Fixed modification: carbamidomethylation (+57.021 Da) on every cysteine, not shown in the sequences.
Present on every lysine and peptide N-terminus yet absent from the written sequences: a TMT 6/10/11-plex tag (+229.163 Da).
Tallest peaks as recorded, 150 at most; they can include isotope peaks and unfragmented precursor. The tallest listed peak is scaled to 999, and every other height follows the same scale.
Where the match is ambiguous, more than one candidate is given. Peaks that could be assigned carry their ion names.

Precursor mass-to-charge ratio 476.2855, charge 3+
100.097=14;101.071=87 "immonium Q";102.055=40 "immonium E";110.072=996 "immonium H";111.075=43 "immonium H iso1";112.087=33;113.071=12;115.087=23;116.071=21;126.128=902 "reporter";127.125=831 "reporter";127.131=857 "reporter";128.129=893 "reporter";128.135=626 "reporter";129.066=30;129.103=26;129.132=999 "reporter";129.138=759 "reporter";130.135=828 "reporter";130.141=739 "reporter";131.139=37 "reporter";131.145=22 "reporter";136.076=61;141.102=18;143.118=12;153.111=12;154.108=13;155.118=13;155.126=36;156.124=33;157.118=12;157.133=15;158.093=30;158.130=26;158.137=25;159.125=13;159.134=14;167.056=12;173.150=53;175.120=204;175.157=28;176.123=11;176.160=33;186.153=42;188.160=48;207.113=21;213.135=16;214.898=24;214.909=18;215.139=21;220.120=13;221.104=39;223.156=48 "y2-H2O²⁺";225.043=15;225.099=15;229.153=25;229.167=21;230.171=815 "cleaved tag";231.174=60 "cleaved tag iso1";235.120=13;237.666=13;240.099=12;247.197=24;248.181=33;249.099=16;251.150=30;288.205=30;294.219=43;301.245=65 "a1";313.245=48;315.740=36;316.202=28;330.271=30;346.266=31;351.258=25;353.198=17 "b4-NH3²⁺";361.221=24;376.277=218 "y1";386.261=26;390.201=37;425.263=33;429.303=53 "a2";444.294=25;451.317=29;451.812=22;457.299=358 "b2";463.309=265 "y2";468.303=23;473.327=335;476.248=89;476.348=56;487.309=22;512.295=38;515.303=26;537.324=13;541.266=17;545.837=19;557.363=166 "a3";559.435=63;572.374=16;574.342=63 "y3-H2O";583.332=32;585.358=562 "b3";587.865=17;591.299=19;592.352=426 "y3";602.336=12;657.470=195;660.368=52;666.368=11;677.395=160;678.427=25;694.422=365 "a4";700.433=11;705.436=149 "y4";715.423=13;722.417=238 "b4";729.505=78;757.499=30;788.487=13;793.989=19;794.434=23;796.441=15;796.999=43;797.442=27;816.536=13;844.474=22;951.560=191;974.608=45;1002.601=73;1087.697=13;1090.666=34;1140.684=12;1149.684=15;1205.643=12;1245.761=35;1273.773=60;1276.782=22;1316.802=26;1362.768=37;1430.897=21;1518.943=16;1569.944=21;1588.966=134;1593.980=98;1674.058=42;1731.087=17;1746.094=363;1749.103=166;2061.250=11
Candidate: VQQHIESK [99%]
Mass error: +0.1 ppm; Intensity explained: 72%; Bonds covered: 6 of 7; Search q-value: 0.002; Protein match: DNA mismatch repair protein Mlh1 (MLH1, P40692); Position in protein: 326-333; Species: Homo sapiens; Residues the ladder does not order: V1-Q2

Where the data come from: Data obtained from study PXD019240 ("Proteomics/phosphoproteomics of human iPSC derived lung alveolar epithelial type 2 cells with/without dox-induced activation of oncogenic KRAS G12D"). The sample was taken from Homo sapiens. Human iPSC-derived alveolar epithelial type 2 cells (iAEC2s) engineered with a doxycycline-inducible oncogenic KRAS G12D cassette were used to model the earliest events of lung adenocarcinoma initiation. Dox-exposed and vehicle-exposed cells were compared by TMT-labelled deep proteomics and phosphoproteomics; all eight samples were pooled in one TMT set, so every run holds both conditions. Sample details: strain: iPSC line with NKX2-1 GFP and SFTPC tdTomato reporters; material: iPSC-derived alveolar epithelial type 2 cells; genotype: doxycycline-inducible KRAS G12D in AAVS1; extract: whole proteome; tmt mix: doxycycline vs vehicle. Protease used: trypsin. The instrument used was Q Exactive HF-X. Fragment m/z values are singly charged equivalents where a charge could be assigned, and as recorded otherwise.